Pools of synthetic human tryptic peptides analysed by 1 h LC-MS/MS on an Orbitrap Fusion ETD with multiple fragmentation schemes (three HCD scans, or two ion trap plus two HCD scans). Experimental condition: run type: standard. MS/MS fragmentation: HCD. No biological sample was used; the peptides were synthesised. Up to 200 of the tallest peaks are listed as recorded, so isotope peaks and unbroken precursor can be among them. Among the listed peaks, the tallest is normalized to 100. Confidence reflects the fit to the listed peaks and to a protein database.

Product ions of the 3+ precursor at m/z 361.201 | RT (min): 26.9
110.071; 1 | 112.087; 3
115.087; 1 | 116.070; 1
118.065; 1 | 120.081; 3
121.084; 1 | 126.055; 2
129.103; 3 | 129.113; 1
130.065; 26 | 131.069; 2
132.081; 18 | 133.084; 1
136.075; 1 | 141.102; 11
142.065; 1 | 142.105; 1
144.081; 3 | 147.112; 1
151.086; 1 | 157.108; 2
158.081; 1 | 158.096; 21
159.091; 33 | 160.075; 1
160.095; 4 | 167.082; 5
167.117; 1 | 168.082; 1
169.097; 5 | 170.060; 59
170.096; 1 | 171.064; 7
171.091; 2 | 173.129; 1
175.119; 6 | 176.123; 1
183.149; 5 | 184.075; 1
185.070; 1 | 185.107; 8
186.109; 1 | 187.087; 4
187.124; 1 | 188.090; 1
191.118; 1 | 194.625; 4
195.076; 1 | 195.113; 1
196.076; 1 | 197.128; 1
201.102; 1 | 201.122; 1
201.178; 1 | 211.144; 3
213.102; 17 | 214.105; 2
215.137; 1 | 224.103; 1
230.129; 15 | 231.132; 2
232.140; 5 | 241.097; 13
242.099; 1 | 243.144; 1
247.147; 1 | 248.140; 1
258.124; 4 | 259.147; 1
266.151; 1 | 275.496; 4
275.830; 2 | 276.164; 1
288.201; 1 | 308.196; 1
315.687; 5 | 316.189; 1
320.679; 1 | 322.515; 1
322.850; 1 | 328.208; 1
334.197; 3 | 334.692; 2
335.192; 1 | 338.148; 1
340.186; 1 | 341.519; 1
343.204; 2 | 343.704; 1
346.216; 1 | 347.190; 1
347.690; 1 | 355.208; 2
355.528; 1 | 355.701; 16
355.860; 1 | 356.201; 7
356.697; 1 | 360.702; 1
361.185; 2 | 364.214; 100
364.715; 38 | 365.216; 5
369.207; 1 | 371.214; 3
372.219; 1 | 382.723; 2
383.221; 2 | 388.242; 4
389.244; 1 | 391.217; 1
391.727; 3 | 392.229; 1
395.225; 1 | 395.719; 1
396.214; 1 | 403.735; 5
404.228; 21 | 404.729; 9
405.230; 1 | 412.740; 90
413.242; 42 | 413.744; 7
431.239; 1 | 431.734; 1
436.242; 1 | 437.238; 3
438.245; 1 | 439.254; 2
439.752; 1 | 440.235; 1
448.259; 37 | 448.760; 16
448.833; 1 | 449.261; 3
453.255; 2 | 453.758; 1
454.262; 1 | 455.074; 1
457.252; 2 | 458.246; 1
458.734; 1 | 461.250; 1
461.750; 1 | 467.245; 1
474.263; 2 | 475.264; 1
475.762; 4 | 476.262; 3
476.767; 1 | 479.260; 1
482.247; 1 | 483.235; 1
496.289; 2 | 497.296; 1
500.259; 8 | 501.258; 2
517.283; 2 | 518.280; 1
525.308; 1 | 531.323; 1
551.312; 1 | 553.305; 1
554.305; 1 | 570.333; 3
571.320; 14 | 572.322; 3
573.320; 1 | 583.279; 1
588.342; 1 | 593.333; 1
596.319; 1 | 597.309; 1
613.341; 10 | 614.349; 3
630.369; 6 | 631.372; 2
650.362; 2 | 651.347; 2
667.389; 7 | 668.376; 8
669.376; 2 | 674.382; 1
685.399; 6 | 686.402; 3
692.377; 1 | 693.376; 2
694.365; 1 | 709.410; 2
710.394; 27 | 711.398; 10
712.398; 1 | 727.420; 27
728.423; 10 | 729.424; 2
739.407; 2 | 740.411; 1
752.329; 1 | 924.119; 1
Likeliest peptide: WAPPLERGR
P(correct): 99%
Share of listed intensity explained: 66%
Order not fixed by the main ion series: none
Ions assigned: y6^2 364.21, y7^2 412.74, y7^2 13C 413.24, y6^2 13C 364.72, y8^2 448.26, imm(W) 159.09, y6-NH3 710.39, y6 727.42, y7-NH3^2 404.23, y6-NH3^2 355.70, y8^2 13C 448.76, a2 230.13, AP-CO internal 141.10, y6-NH3 13C 711.40, y6 13C 728.42, y5-NH3 613.34, y7-NH3^2 13C 404.73, y4-NH3 500.26, y7^2 13C2 413.74, y6-NH3^2 13C 356.20, y1 175.12, y5 630.37, y2 232.14, y6^2 13C2 365.22, AP internal 169.10, PL-CO internal 183.15, y5^2 315.69, y7-H2O^2 403.74, y3 388.24, y7^3 275.50, b2 258.12, y3^2 194.63, imm(W) 13C 160.10, imm(R-NH3) 112.09, y8^2 13C2 449.26, y3-NH3 371.21, PL internal 211.14, PPLE internal 437.24, y5-NH3 13C 614.35, y6-H2O 709.41, y7^3 13C 275.83, y4 517.28, a2 13C 231.13, y8-H2O^2 439.25, PPLERG internal 650.36, y6-H2O^2 355.21, y5 13C 631.37, y1-H2O 157.11, y6 13C2 729.42, PLER internal 496.29, y4-NH3 13C 501.26, y5^2 13C 316.19, PP internal 195.11, y8-H2O^2 13C 439.75, y6-NH3 13C2 712.40, y7-NH3^2 13C2 405.23, PLE internal 340.19, PLERG internal 553.31, y6^3 243.14, PPLE internal 13C 438.25, PPL internal 308.20, parent-NH3^3 355.53, APP internal 266.15, AP-CO internal 13C 142.11, parent-NH3^3 13C 355.86, PP-CO internal 167.12, y3 13C 389.24, imm(R) 129.11, y7^3 13C2 276.16, PLER internal 13C 497.30, y3-NH3 13C 372.22, y1 13C 176.12, y4^2 259.15